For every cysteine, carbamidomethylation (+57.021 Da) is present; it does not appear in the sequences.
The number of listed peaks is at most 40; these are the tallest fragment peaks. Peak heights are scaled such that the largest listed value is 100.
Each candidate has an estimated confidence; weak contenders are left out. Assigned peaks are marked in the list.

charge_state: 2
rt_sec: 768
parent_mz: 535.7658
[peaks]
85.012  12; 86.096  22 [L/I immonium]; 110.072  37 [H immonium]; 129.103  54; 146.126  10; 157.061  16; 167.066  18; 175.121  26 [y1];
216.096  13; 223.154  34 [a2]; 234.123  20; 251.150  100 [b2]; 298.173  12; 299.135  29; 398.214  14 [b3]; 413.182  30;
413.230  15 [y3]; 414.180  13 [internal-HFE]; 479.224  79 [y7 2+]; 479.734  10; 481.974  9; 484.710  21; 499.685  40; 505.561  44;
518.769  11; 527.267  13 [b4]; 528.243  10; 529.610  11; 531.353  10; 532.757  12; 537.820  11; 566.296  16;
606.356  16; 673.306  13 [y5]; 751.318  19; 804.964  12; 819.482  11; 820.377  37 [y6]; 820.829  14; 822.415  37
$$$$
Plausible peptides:
  LHFEMTHR (very high, 99%)
Mods: none
Mass error: +4.0 ppm
Bonds covered: 6 of 7
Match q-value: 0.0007
Organism: Equus caballus

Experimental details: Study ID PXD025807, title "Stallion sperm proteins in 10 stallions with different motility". Organism: Equus caballus. Proteins were cut into peptides with trypsin. Which fragmentation method? CID.